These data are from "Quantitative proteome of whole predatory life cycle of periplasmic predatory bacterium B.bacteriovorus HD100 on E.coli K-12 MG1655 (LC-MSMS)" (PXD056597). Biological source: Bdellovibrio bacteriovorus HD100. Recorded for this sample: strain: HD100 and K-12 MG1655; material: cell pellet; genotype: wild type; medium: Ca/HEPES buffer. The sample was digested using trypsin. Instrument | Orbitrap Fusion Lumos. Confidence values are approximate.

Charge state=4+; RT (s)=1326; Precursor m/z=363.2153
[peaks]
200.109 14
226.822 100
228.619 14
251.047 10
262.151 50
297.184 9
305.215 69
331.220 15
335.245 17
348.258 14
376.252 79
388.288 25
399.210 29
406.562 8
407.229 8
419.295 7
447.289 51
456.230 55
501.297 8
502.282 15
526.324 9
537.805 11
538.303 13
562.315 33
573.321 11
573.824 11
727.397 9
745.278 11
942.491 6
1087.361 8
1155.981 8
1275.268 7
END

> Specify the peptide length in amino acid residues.
Its length is 8 residues.

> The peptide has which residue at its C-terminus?
That is arginine (R).

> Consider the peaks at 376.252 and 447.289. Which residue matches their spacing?
For a gap of 71.037, the match is alanine (A), with residue mass 71.037.

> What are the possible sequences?
[TMTpro]-AADK[TMTpro]GHSR (prob. 99%)

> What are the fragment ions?
ion	m/z
y3²⁺	200.11
y4²⁺	228.62
y2	262.15
cleaved tag	305.22
a1	348.26
b1	376.25
y3	399.21
a2	419.30
b2	447.29
y4	456.23
y6²⁺	502.28
b5²⁺	526.32
y7²⁺	537.81
y7²⁺+i	538.30
b3	562.32

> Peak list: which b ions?
b1, b2, b3 and b5.

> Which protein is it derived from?
MFS permease (ydeR, Q6MH96), residues 285 to 292.

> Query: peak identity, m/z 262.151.
m/z 262.151 corresponds to y2, i.e. the last 2 residues (SR), charge 1+.

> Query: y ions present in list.
y2, y3, y4, y6 and y7.